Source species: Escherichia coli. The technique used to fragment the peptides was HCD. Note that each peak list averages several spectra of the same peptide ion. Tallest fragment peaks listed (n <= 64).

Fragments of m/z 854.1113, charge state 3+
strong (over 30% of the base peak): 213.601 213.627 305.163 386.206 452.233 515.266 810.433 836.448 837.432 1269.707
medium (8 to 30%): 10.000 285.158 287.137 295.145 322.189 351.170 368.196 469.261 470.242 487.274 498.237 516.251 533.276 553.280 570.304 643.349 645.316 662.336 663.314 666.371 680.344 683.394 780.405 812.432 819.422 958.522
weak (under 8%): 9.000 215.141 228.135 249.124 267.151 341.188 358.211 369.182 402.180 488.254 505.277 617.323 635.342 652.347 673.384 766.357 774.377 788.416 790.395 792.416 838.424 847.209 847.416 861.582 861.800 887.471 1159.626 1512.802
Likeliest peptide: TANVVLN[+0.9840]TAYGWPTIAVDTHIFR [0.90]
Chemical formula: C118H178N30O34 | Calculated monoisotopic mass: 2559.3122 Da | Intensity explained: 23% | Bond coverage: 10 of 22 | Residues the ladder does not order: T1-N3, V5-A9, G11-W12, P13-I15, T19-I21, F22-R23
Identified fragments: 285.158 int(ANV), 287.137 b3+, 305.163 y2-NH3+, 322.189 y2+, 358.211 a4+, 368.196 b4-H2O+, 369.182 b4-NH3+, 386.206 b4+, 635.342 y11++, 673.384 y5+, 788.416 y6+, 838.424 y14++, 887.471 y7+, 958.522 y8+, 1269.707 y11+, 1512.802 y13+